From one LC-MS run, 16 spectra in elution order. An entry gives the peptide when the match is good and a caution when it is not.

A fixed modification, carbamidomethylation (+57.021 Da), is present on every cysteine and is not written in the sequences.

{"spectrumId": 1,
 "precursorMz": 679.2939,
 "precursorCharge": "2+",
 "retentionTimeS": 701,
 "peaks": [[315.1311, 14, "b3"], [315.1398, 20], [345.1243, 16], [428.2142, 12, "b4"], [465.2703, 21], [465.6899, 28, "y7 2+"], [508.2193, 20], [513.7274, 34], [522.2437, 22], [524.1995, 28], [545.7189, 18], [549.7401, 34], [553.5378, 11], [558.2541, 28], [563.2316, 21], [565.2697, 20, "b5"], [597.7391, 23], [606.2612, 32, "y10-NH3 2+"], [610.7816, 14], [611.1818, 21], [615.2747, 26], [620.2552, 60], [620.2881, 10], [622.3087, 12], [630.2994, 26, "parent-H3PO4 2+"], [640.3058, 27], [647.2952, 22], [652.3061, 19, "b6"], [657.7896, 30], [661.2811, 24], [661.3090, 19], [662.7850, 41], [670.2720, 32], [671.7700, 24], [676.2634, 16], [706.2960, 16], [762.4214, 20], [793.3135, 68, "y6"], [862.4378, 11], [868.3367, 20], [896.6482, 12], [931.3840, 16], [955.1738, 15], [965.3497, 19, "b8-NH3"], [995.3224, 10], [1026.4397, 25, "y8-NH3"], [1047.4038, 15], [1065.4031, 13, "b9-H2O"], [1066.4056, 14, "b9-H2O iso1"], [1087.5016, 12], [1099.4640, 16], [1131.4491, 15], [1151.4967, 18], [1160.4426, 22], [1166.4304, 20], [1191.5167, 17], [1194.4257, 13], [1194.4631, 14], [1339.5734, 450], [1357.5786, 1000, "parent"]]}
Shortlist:
- ENALHSY[Phospho]STQK | 0.75
- ENALHSYS[Phospho]TQK | 0.10
Same sequence; the site is what is uncertain.

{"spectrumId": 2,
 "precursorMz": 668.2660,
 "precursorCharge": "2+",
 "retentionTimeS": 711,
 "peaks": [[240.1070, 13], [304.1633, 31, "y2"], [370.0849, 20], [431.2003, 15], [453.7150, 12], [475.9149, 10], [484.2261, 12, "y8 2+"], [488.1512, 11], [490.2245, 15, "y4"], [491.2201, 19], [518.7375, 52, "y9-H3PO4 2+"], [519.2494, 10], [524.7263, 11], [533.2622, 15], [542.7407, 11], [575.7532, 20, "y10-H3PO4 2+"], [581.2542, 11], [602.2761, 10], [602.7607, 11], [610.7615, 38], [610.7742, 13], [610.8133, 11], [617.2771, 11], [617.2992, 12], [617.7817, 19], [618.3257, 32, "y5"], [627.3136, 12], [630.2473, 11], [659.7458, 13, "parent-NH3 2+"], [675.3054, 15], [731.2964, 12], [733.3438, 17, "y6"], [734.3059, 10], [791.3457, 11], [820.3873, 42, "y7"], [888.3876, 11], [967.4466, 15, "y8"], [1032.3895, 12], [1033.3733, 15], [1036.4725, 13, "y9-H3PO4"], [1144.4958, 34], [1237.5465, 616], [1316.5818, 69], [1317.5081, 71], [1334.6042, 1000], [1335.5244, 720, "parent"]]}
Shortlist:
- SNS[Phospho]FSDKGEER | 0.90
Error: +2.6 ppm | Intensity explained: 31% | Residues whose order the peaks leave open: S1-S3, G8-E9, E10-R11

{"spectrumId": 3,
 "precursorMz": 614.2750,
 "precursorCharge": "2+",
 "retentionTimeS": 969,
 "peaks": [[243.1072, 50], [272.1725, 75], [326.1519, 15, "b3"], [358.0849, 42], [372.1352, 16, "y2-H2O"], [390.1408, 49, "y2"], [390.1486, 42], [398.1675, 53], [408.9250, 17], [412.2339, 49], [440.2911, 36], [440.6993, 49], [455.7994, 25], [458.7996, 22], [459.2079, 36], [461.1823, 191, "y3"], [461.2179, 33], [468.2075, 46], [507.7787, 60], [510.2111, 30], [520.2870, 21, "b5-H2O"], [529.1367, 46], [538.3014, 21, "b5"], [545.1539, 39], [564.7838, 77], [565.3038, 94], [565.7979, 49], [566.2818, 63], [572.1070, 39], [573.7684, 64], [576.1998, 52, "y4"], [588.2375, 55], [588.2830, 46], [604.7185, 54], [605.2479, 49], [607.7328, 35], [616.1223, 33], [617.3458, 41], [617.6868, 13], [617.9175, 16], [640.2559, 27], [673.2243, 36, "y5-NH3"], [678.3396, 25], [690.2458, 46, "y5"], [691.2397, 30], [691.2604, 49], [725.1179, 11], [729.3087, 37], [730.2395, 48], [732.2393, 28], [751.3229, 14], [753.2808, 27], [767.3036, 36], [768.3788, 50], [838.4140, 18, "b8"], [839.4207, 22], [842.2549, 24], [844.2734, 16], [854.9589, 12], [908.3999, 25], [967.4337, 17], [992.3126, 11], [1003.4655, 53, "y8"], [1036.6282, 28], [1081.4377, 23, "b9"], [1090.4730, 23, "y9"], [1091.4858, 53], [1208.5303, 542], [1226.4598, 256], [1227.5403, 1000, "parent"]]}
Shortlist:
- HSTLVNDAY[Phospho]K | 0.90
Error: +1.8 ppm | Intensity explained: 35% | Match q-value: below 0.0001 | Residues whose order the peaks leave open: L4-V5

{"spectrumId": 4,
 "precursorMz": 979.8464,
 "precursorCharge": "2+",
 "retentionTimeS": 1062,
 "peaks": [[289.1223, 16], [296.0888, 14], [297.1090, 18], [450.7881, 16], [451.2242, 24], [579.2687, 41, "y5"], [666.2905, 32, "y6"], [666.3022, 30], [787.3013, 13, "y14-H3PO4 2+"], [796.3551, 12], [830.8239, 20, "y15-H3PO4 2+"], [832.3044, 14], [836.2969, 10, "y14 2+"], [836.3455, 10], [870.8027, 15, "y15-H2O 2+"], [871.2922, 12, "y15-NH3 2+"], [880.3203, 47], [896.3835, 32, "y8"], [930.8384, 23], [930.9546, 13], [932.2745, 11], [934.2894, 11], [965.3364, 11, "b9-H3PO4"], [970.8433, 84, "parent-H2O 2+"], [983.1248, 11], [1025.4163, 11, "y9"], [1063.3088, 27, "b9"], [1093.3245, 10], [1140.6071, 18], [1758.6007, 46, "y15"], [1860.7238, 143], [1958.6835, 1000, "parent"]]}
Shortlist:
- AESCGS[Phospho]FDETESEESSK | 0.85
- AES[Phospho]CGSFDETESEESSK | 0.05
Same sequence; the site is what is uncertain.
Error: +0.5 ppm | Intensity explained: 75% | Residues whose order the peaks leave open: A1-E2, C4-D8, T10-E11, E13-K17

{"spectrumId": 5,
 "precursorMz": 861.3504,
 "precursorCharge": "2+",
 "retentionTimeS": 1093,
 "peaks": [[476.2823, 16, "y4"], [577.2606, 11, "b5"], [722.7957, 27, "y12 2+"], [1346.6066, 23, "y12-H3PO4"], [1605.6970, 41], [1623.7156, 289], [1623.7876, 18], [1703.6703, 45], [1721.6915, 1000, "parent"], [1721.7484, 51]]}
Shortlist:
- YNLDAS[Phospho]EEEDSNKK | 0.55

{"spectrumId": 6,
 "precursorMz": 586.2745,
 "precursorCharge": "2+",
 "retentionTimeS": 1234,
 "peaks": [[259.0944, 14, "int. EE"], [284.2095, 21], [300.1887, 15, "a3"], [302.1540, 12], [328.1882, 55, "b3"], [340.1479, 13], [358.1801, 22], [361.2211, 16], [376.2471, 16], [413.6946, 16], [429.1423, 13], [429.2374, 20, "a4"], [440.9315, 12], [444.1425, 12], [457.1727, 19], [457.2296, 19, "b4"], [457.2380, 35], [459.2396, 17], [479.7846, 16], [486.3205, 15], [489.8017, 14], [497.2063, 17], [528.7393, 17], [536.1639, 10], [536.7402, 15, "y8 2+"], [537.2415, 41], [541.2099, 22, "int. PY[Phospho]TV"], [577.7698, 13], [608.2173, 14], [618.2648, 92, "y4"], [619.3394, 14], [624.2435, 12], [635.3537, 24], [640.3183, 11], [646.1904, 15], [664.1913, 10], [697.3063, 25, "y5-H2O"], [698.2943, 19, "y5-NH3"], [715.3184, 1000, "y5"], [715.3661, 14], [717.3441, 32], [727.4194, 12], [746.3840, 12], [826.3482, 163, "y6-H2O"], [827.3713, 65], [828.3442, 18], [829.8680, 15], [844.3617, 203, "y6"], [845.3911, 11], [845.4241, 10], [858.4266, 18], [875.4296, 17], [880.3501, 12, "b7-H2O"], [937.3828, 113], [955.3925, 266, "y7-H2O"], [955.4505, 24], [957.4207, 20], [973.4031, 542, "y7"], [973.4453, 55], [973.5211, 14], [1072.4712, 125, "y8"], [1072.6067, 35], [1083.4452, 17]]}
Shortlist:
- VVEEPY[Phospho]TVR | 0.95
Error: +1.9 ppm | Intensity explained: 73% | Residues whose order the peaks leave open: Y6-R9

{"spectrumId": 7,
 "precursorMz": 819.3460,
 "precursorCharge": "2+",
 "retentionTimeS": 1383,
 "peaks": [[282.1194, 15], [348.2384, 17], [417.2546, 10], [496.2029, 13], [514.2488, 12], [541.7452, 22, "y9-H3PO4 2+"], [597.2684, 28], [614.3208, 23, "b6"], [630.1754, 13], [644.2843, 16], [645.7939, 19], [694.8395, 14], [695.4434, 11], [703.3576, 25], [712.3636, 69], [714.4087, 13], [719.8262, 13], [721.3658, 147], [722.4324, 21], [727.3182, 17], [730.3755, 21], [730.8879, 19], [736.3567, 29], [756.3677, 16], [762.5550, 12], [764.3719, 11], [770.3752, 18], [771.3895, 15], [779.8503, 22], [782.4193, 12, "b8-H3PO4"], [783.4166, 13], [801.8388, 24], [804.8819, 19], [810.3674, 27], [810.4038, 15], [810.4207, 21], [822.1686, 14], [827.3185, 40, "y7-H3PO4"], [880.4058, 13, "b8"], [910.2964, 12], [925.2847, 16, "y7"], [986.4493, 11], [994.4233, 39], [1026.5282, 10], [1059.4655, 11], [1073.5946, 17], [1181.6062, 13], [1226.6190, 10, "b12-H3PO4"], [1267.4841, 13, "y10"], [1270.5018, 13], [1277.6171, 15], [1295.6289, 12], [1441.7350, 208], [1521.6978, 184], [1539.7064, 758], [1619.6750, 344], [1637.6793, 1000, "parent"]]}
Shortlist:
- EGALSRVS[Phospho]DESLS[Phospho]K | 0.65
- EGALSRVS[Phospho]DES[Phospho]LSK | 0.20
Same sequence; the site is what is uncertain.

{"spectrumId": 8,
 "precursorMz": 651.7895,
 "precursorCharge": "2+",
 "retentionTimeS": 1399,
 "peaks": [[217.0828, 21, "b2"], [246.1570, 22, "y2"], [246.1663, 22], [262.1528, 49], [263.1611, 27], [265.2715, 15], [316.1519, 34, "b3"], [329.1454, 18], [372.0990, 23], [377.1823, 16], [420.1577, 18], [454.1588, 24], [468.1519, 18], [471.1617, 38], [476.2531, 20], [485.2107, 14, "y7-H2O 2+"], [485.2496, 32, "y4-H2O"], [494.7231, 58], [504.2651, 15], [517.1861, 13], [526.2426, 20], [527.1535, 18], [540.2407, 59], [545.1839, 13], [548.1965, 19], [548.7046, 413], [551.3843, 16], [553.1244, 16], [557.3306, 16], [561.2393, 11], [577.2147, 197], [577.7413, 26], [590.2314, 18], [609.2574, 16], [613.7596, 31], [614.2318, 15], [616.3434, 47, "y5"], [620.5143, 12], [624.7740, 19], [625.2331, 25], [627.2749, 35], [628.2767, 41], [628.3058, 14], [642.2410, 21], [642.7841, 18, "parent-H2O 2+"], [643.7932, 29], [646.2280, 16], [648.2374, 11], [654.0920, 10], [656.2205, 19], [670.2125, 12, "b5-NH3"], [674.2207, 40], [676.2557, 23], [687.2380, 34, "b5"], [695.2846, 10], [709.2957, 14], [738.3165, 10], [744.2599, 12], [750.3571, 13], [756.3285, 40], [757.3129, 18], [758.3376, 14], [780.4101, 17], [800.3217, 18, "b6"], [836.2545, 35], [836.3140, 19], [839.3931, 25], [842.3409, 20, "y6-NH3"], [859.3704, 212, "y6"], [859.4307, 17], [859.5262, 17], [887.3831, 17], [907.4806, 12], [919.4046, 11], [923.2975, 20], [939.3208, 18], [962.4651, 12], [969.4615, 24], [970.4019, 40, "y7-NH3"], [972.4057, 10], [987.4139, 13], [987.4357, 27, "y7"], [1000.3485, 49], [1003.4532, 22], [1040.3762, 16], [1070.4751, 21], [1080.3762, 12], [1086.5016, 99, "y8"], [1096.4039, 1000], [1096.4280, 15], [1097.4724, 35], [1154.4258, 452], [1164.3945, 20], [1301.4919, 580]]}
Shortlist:
- SEVQY[Phospho]IQEAR | 0.90
Error: -0.7 ppm | Intensity explained: 13% | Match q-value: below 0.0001 | Residues whose order the peaks leave open: S1-E2, Q7-E8, A9-R10

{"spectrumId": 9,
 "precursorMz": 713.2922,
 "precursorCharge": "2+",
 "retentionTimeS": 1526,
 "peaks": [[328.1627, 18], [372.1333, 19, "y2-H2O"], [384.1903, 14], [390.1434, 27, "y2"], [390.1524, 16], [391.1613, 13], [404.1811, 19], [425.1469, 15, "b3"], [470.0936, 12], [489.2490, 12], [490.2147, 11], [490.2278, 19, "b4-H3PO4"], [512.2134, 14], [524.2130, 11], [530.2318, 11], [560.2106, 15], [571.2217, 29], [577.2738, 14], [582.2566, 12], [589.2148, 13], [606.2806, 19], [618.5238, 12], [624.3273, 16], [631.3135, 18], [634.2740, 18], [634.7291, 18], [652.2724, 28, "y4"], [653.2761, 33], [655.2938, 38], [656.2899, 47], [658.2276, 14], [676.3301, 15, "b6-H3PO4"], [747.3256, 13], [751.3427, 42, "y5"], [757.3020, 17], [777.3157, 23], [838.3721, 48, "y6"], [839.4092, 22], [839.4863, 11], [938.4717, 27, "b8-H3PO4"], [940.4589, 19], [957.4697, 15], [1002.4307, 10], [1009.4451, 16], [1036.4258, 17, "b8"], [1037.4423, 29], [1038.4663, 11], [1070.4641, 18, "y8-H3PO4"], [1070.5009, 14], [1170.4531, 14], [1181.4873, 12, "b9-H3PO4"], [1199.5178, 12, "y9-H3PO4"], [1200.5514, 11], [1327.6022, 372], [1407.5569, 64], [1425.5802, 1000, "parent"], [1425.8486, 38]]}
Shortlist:
- KES[Phospho]YSVYVY[Phospho]K | 0.90
Error: +2.3 ppm | Intensity explained: 53% | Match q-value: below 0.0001 | Residues whose order the peaks leave open: K1-S3, Y7-V8, Y9-K10

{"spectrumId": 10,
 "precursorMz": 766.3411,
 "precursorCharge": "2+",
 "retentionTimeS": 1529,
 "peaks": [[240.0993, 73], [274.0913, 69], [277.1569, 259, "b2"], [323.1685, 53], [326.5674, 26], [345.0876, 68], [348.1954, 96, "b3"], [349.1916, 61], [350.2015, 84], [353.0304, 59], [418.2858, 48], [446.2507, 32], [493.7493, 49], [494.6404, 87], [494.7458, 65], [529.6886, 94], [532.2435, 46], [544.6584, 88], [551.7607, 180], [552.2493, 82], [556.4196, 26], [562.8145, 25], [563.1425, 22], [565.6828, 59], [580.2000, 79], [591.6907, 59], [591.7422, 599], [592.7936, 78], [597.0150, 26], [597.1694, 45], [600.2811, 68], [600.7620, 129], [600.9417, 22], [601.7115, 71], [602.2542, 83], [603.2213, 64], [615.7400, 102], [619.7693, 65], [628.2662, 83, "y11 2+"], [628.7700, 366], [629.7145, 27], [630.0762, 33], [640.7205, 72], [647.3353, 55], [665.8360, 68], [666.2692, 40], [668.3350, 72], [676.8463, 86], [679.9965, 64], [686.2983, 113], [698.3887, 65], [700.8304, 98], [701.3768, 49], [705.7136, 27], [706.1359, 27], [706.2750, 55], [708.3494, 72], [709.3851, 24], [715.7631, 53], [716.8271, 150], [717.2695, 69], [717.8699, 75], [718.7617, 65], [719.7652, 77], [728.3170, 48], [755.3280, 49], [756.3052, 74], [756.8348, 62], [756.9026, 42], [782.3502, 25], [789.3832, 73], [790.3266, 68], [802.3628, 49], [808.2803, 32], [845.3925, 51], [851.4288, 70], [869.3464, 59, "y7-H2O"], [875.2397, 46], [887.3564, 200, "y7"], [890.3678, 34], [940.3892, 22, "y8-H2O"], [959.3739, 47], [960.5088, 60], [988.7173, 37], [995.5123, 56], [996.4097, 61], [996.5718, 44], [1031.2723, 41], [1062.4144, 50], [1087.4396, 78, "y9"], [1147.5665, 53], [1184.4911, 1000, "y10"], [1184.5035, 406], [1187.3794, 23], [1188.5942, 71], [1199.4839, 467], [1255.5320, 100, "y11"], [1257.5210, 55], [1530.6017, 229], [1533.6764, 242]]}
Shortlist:
- IYAPEAPY[Phospho]TSPDK | 0.65
- IYAPEAPYTS[Phospho]PDK | 0.20
Same sequence; the site is what is uncertain.

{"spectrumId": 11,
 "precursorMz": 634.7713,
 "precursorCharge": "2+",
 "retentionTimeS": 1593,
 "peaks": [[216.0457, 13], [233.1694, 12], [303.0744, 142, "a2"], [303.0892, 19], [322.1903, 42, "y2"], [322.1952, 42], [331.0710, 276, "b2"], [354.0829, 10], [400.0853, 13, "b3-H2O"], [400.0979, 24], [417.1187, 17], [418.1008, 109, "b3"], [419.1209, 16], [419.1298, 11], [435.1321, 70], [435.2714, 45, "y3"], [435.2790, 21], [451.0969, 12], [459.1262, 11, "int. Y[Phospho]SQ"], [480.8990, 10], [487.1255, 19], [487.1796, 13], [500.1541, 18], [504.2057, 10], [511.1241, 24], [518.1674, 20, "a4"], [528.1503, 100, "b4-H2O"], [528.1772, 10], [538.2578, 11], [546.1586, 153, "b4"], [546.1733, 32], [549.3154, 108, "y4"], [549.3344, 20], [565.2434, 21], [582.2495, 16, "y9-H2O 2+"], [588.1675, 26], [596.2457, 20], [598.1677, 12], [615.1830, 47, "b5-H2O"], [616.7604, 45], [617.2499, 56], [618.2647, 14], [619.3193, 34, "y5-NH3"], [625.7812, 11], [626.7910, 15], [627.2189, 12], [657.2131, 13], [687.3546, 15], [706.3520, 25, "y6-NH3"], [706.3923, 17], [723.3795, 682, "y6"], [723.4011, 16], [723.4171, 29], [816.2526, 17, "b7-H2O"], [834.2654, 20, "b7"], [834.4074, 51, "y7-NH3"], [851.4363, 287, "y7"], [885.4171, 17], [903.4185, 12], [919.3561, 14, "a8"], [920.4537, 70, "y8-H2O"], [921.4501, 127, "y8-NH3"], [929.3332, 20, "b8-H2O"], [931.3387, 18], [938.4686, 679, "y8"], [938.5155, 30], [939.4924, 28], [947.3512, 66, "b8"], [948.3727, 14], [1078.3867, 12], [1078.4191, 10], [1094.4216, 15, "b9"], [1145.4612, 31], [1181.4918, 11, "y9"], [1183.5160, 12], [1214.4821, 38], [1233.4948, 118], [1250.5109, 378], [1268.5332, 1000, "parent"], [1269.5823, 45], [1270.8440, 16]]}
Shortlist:
- SY[Phospho]SQSSNLFR | 0.99
Error: +3.6 ppm | Intensity explained: 73% | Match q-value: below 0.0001 | Residues whose order the peaks leave open: none

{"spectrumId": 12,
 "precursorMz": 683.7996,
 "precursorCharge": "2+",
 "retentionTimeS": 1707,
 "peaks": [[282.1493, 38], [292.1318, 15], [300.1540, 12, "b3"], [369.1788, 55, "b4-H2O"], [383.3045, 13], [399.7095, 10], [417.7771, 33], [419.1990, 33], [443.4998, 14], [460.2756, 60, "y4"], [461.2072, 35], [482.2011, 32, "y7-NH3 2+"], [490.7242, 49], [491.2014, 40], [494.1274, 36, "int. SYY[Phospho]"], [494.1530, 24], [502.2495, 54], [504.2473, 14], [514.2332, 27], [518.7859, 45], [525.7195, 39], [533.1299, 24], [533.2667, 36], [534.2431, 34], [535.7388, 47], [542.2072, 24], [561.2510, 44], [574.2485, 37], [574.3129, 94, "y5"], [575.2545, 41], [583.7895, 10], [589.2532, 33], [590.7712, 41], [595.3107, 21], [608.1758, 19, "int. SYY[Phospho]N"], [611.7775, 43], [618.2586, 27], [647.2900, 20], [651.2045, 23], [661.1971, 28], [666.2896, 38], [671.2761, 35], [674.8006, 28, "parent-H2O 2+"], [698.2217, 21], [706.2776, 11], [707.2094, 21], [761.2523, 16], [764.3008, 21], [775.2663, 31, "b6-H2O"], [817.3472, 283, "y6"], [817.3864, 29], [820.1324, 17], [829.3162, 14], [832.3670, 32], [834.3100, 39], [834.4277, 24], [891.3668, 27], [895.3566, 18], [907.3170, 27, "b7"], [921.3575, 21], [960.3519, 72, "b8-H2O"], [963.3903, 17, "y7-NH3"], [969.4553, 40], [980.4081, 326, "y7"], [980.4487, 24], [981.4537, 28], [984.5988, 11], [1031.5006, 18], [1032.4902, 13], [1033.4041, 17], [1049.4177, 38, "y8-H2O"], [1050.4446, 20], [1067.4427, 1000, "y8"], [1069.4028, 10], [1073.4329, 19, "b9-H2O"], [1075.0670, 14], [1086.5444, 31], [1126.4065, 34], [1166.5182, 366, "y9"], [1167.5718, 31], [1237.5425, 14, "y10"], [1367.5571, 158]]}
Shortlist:
- EAVSYY[Phospho]NALEK | 0.98
Error: -0.5 ppm | Intensity explained: 58% | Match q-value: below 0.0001 | Residues whose order the peaks leave open: A8-K11

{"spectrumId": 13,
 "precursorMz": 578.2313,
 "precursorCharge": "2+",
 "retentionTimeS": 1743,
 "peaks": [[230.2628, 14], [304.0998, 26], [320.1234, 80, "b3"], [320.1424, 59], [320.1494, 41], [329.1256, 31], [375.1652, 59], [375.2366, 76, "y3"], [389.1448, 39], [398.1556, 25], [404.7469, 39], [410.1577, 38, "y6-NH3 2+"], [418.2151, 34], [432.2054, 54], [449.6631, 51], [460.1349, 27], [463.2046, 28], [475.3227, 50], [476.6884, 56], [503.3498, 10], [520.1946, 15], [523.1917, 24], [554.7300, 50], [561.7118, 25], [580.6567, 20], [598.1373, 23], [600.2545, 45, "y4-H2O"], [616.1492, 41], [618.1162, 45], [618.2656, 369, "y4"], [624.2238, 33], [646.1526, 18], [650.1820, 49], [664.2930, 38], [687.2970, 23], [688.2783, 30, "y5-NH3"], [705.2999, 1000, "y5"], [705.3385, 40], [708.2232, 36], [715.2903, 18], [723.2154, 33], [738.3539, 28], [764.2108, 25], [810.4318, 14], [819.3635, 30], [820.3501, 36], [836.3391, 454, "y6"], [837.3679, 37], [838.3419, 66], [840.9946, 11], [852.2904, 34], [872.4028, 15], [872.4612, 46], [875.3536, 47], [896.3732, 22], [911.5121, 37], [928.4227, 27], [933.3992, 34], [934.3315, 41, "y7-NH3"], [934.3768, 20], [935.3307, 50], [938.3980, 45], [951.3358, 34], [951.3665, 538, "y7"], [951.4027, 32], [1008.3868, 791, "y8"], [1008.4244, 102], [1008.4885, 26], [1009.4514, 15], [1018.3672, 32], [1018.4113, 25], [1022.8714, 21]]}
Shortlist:
- FGDMSY[Phospho]SIR | 0.99
Error: +1.1 ppm | Intensity explained: 62% | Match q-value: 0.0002 | Residues whose order the peaks leave open: S7-R9

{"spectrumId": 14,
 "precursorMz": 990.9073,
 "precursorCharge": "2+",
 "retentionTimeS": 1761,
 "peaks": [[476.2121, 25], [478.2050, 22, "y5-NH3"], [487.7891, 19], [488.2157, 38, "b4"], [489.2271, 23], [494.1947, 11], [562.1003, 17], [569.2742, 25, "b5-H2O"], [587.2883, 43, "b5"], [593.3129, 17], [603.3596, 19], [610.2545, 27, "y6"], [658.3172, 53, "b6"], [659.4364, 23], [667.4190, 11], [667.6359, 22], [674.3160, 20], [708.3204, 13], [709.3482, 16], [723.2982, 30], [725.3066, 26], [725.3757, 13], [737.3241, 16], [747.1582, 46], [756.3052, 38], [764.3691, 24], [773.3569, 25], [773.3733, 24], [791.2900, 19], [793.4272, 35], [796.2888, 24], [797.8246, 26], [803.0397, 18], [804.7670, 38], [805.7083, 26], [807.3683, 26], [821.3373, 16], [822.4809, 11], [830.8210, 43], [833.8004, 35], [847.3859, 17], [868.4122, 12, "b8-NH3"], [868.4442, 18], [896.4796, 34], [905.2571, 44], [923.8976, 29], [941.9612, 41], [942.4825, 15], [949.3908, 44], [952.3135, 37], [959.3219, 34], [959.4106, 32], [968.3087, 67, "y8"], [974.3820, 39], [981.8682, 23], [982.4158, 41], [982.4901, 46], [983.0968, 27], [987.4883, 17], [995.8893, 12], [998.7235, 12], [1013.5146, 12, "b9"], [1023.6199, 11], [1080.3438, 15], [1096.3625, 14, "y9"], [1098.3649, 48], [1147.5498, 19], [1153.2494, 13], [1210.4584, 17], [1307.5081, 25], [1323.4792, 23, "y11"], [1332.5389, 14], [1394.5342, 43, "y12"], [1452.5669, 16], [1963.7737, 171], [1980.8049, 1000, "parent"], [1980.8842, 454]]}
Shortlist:
- MQEVVANLQY[Phospho]DDGSGM[Oxidation]K | 0.85
Error: -0.3 ppm | Intensity explained: 39% | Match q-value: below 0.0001 | Residues whose order the peaks leave open: M1-V4, N7-L8, Y10-D11, D12-K17

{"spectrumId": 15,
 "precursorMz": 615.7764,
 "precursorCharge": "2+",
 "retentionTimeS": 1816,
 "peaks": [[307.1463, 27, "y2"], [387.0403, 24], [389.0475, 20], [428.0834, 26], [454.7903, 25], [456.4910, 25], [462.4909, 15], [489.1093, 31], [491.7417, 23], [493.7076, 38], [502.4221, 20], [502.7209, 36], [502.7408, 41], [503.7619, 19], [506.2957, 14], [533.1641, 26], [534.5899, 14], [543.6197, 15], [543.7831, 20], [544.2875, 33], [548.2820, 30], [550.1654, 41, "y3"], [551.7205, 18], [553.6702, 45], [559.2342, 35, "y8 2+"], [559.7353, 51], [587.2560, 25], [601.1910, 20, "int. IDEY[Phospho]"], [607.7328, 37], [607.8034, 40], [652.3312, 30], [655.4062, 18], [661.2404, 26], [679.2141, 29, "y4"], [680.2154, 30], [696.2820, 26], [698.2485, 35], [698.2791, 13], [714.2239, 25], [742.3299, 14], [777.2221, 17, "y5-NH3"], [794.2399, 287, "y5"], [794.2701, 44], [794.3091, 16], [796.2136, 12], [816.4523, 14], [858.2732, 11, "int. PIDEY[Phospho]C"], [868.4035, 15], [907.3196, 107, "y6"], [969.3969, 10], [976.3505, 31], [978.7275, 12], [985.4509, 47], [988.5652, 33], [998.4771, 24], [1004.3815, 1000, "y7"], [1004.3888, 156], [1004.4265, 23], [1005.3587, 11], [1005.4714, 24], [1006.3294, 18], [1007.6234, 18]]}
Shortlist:
- LIPIDEY[Phospho]CK | 0.99
Error: -1.7 ppm | Intensity explained: 52% | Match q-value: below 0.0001 | Residues whose order the peaks leave open: C8-K9

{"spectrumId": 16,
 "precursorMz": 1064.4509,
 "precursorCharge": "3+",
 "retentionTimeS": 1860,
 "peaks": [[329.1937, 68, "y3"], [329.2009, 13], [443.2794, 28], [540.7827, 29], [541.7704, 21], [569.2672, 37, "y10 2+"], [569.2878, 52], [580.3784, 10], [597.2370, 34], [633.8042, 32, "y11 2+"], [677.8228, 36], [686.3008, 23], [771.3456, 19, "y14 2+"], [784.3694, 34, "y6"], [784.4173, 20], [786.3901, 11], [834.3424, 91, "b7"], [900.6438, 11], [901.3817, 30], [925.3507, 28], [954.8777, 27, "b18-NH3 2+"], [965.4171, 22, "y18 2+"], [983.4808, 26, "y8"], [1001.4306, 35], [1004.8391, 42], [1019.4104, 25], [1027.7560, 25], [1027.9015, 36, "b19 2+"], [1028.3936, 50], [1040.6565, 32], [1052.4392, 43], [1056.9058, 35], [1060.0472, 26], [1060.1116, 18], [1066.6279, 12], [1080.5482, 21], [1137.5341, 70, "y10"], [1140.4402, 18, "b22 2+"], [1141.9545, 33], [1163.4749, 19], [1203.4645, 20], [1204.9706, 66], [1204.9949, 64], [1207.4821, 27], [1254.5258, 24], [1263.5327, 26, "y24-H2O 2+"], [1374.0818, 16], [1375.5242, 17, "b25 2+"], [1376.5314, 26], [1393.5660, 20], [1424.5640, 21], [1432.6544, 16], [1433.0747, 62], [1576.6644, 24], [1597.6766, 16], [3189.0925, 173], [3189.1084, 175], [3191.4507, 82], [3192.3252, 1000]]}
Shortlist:
- RTCETGEPMEAESGDTSSEGPAQVY[Phospho]LPGR | 0.90
Error: +2.8 ppm | Intensity explained: 17% | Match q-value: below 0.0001 | Residues whose order the peaks leave open: R1-E7, P8-A11, E12-D15, T16-S18, G20-P21, V24-Y25, P27-R29

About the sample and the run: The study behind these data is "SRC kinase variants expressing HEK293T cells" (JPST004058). The specimen is from Homo sapiens. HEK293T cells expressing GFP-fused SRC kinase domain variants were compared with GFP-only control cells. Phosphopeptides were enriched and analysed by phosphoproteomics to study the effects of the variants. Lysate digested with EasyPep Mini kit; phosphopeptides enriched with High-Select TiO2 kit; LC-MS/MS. Sample conditions: strain: HEK293T; material: cell lysate; extract: TiO2 phosphopeptide enrichment. Proteins were subjected to digestion with trypsin.